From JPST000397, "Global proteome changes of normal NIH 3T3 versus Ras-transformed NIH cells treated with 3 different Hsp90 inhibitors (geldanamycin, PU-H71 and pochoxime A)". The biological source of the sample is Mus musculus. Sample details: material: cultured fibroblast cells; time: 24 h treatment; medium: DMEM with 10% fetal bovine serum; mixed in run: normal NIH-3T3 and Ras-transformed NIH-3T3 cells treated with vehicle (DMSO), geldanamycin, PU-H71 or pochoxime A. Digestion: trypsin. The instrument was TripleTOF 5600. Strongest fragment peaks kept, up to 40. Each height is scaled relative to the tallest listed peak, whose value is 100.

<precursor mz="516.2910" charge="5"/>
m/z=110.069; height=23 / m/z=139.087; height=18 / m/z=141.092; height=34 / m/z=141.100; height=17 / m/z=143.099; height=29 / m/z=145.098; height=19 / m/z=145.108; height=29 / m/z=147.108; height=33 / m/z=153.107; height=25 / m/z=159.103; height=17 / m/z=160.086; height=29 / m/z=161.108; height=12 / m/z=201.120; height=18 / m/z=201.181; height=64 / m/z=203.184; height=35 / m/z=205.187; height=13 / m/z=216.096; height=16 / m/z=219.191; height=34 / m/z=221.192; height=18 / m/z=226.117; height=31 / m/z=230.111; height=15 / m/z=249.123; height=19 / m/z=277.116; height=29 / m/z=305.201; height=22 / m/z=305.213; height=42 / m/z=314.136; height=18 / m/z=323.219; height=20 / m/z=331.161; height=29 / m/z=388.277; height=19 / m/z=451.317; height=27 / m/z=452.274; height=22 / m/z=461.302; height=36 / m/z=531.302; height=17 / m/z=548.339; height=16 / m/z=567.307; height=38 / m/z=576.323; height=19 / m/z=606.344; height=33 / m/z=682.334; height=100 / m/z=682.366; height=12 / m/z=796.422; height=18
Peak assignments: 331.161 y3 +PQS, 452.274 b1 +[iTRAQ8plex]-F, 567.307 b2 +D, 682.334 b3 +D, 606.344 b5 2+ +PK[iTRAQ8plex], 216.096 y2-H2O, 314.136 y3-NH3, 305.213 tag ion
Putative peptide: [iTRAQ8plex]-FDDPK[iTRAQ8plex]FEVIDK[iTRAQ8plex]PQS (fairly high)
Modified residues: an iTRAQ 8-plex tag on the N-terminus, an iTRAQ 8-plex tag on K5 and an iTRAQ 8-plex tag on K11
Formula: C97[13C]21H185N26[15N]3O34
Calculated mass: 2576.4254 Da
Mass error: -2.6 ppm
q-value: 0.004
Taxon: Mus musculus
Observed mass: 2576.419 Da